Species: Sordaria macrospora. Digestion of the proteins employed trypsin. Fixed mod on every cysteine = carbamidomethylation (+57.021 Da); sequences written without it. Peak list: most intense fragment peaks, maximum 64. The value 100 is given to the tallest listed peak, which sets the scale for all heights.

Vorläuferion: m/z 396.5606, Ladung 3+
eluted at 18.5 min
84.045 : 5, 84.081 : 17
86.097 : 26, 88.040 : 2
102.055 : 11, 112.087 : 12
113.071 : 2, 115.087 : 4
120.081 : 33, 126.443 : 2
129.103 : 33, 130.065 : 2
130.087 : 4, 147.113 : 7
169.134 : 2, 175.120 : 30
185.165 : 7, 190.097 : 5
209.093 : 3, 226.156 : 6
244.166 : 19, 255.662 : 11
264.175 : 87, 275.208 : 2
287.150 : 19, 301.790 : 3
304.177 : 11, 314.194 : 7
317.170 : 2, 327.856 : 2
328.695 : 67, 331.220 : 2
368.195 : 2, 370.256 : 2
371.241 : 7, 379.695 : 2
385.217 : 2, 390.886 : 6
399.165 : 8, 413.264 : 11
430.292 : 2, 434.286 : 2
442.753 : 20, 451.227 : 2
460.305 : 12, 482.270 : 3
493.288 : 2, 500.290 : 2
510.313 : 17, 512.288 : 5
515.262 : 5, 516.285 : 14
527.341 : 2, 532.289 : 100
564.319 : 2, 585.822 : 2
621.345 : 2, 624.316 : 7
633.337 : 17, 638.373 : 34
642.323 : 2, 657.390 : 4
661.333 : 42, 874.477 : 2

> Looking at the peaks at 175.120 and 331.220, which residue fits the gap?
A gap of 156.100 fits arginine (R), residue mass 156.101.

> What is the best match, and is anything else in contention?
  FRLDEPVRR	very strong

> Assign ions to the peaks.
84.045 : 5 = imm E-18, 84.081 : 17 = n/a
86.097 : 26 = imm L/I, 88.040 : 2 = imm D
102.055 : 11 = imm E, 112.087 : 12 = imm R-17
113.071 : 2 = n/a, 115.087 : 4 = n/a
120.081 : 33 = imm F, 126.443 : 2 = n/a
129.103 : 33 = n/a, 130.065 : 2 = n/a
130.087 : 4 = n/a, 147.113 : 7 = n/a
169.134 : 2 = n/a, 175.120 : 30 = y1
185.165 : 7 = n/a, 190.097 : 5 = n/a
209.093 : 3 = n/a, 226.156 : 6 = n/a
244.166 : 19 = n/a, 255.662 : 11 = y4-17^2+
264.175 : 87 = y4^2+, 275.208 : 2 = n/a
287.150 : 19 = b2-17, 301.790 : 3 = n/a
304.177 : 11 = b2, 314.194 : 7 = y2-17
317.170 : 2 = n/a, 327.856 : 2 = n/a
328.695 : 67 = y5^2+, 331.220 : 2 = y2
368.195 : 2 = n/a, 370.256 : 2 = n/a
371.241 : 7 = n/a, 379.695 : 2 = b6^2+
385.217 : 2 = internal-RLD, 390.886 : 6 = prec-17^3+
399.165 : 8 = n/a, 413.264 : 11 = y3-17
430.292 : 2 = y3, 434.286 : 2 = n/a
442.753 : 20 = y7^2+, 451.227 : 2 = n/a
460.305 : 12 = n/a, 482.270 : 3 = internal-EPVR
493.288 : 2 = n/a, 500.290 : 2 = n/a
510.313 : 17 = y4-17, 512.288 : 5 = y8-17^2+
515.262 : 5 = b4-17, 516.285 : 14 = n/a
527.341 : 2 = y4, 532.289 : 100 = b4
564.319 : 2 = n/a, 585.822 : 2 = n/a
621.345 : 2 = n/a, 624.316 : 7 = n/a
633.337 : 17 = a5, 638.373 : 34 = y5-18
642.323 : 2 = n/a, 657.390 : 4 = n/a
661.333 : 42 = b5, 874.477 : 2 = n/a

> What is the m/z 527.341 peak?
The signal at m/z 527.341 corresponds to y4, namely the last 4 residues (PVRR), charge 1+.

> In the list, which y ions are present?
y1, y2, y3, y4, y5 and y7.

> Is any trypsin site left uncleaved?
The missed-cleavage count is 2, with no cut after R2 and R8.

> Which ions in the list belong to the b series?
b2, b4, b5 and b6.